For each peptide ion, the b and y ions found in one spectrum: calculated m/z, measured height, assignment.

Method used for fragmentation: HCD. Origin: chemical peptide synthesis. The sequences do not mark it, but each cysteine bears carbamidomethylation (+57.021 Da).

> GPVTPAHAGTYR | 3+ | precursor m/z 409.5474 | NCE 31
(155.081 85) "b2"
(175.119 13) "y1"
(254.150 14) "b3"
(352.677 79) "y6^2"
(388.196 18) "y7^2"
(436.722 100) "y8^2"
(487.246 61) "y9^2"
(496.251 34) "y4"
(567.289 58) "y5"
(704.347 27) "y6"
(775.385 19) "y7"
(872.437 39) "y8"

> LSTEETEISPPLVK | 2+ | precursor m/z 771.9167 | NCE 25
(147.113 23) "y1"
(201.123 17) "b2"
(246.181 9) "y2"
(302.171 3) "b3"
(359.265 2) "y3"
(431.214 11) "b4"
(456.318 9) "y4"
(553.371 100) "y5"
(560.256 13) "b5"
(640.403 91) "y6"
(661.304 6) "b6"
(671.859 5) "y12^2"
(715.375 5) "y13^2"
(753.487 53) "y7"
(790.346 20) "b7"
(882.529 35) "y8"
(903.431 12) "b8"
(983.577 57) "y9"
(990.463 11) "b9"
(1112.620 33) "y10"
(1241.662 14) "y11"
(1342.710 9) "y12"
(1429.742 5) "y13"

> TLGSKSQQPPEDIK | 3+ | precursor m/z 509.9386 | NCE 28
(147.113 4) "y1"
(215.139 23) "b2"
(260.197 19) "y2"
(272.160 1) "b3"
(301.163 1) "y5^2"
(349.690 5) "y6^2"
(351.693 1) "b7^2"
(359.193 1) "b4"
(375.224 2) "y3"
(415.722 1) "b8^2"
(464.248 1) "b9^2"
(477.748 1) "y8^2"
(504.266 2) "y4"
(574.320 1) "b6"
(577.296 1) "b11^2"
(585.312 3) "y10^2"
(601.319 7) "y5"
(628.828 3) "y11^2"
(657.338 100) "y12^2"
(691.352 1) "b13^2"
(698.372 33) "y6"
(702.378 2) "b7"
(713.880 7) "y13^2"
(826.430 2) "y7"
(830.437 3) "b8"
(954.489 1) "y8"
(1041.521 4) "y9"

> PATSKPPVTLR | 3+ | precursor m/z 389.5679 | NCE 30
(169.097 22) "b2"
(175.119 19) "y1"
(270.145 7) "b3"
(288.203 12) "y2"
(291.666 11) "b6^2"
(293.190 12) "y5^2"
(340.192 2) "b7^2"
(341.716 63) "y6^2"
(357.177 4) "b4"
(389.251 46) "y3"
(405.763 7) "y7^2"
(449.279 2) "y8^2"
(485.272 9) "b5"
(488.319 11) "y4"
(499.803 9) "y9^2"
(535.322 19) "y10^2"
(585.372 76) "y5"
(682.425 100) "y6"
(810.520 2) "y7"
(897.552 5) "y8"

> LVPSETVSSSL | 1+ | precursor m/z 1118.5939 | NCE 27
(213.160 2) "b2"
(219.134 1) "y2"
(306.166 1) "y3"
(393.198 2) "y4"
(492.266 1) "y5"
(526.287 2) "b5"
(593.314 4) "y6"
(627.335 19) "b6"
(722.357 2) "y7"
(726.403 14) "b7"
(809.389 1) "y8"
(813.435 6) "b8"
(900.467 5) "b9"
(906.441 100) "y9"
(987.499 4) "b10"
(1005.510 2) "y10"

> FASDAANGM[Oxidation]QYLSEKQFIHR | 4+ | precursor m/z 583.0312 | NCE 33
(175.119 94) "y1"
(219.113 100) "b2"
(306.145 9) "b3"
(312.178 47) "y2"
(414.746 15) "y6^2"
(421.172 10) "b4"
(425.262 40) "y3"
(492.209 23) "b5"
(522.783 47) "y8^2"
(563.246 9) "b6"
(572.330 65) "y4"
(579.325 62) "y9^2"
(660.857 43) "y10^2"
(700.389 59) "y5"
(724.886 38) "y11^2"
(734.310 9) "b8"
(798.404 9) "y12^2"
(826.914 28) "y13^2"
(828.484 38) "y6"
(957.526 14) "y7"
(1044.558 49) "y8"
(1157.643 20) "y9"

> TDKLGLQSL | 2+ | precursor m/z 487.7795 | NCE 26
(132.102 33) "y1"
(217.082 28) "b2"
(219.134 100) "y2"
(258.145 1) "b5^2"
(314.687 2) "b6^2"
(345.177 9) "b3"
(347.193 12) "y3"
(378.716 20) "b7^2"
(422.232 19) "b8^2"
(458.261 18) "b4"
(460.277 2) "y4"
(515.282 10) "b5"
(517.298 4) "y5"
(628.366 34) "b6"
(630.382 9) "y6"
(756.425 60) "b7"
(758.477 44) "y7"
(843.457 24) "b8"
(873.504 20) "y8"

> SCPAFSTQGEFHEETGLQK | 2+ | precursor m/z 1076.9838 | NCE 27
(248.070 12) "b2"
(275.171 4) "y2"
(416.160 11) "b4"
(546.325 4) "y5"
(563.228 8) "b5"
(675.367 4) "y6"
(795.873 5) "y14^2"
(804.410 4) "y7"
(869.408 11) "y15^2"
(941.469 9) "y8"
(953.453 100) "y17^2"
(1003.931 4) "b18^2"
(1033.468 6) "y18^2"
(1065.431 5) "b10"
(1088.537 7) "y9"
(1274.601 15) "y11"
(1402.660 6) "y12"
(1503.707 7) "y13"
(1590.740 17) "y14"
(1737.808 9) "y15"
(1905.898 6) "y17"

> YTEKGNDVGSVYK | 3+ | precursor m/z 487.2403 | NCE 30
(147.113 57) "y1"
(265.118 12) "b2"
(310.176 46) "y2"
(404.677 21) "b7^2"
(409.245 6) "y3"
(496.277 12) "y4"
(533.780 37) "y10^2"
(553.298 100) "y5"
(598.301 17) "y11^2"
(648.825 50) "y12^2"
(652.366 18) "y6"
(808.347 45) "b7"
(938.458 23) "y9"

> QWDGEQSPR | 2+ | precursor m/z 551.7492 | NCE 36
(175.119 11) "y1"
(272.172 27) "y2"
(315.145 2) "b2"
(359.204 29) "y3"
(487.262 41) "y4"
(616.305 12) "y5"
(673.326 72) "y6"
(788.353 100) "y7"
(974.433 12) "y8"